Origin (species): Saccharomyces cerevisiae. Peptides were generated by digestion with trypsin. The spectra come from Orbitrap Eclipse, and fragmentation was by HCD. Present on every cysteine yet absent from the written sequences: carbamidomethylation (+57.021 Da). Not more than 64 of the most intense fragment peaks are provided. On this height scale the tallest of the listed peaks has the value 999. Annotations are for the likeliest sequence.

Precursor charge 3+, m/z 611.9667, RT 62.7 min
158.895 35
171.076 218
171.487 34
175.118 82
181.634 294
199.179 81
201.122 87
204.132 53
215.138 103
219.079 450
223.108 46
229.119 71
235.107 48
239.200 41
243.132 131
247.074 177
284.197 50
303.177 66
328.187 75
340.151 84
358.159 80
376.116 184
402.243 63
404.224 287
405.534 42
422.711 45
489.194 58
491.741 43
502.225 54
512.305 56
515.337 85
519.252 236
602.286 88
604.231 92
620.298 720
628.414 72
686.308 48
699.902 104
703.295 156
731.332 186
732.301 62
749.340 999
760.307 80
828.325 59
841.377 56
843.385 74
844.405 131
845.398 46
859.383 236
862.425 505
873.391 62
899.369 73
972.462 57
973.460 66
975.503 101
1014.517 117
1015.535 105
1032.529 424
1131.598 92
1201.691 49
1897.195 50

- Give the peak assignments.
  175.118 [y1], 201.122 [internal-LD-CO], 215.138 [internal-EL-CO], 219.079 [a2], 229.119 [internal-LD], 243.132 [internal-EL], 247.074 [b2], 284.197 [internal-GLL], 303.177 [y2], 328.187 [internal-LDV], 340.151 [internal-ELD-H2O], 358.159 [internal-ELD], 376.116 [b3], 404.224 [y3], 422.711 [y7-H2O^2], 502.225 [y4-NH3], 519.252 [y4], 602.286 [y5-H2O], 604.231 [b5], 620.298 [y5], 703.295 [b6], 731.332 [y6-H2O], 749.340 [y6], 841.377 [b8-H2O], 844.405 [y7-H2O], 845.398 [y7-NH3], 859.383 [b8], 862.425 [y7], 972.462 [b9], 973.460 [b9 13C], 975.503 [y8], 1014.517 [y9-H2O], 1032.529 [y9], 1131.598 [y10]

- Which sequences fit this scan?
  DMELDVVGLLETDTQR (prob. 99%)

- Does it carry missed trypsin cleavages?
  None present.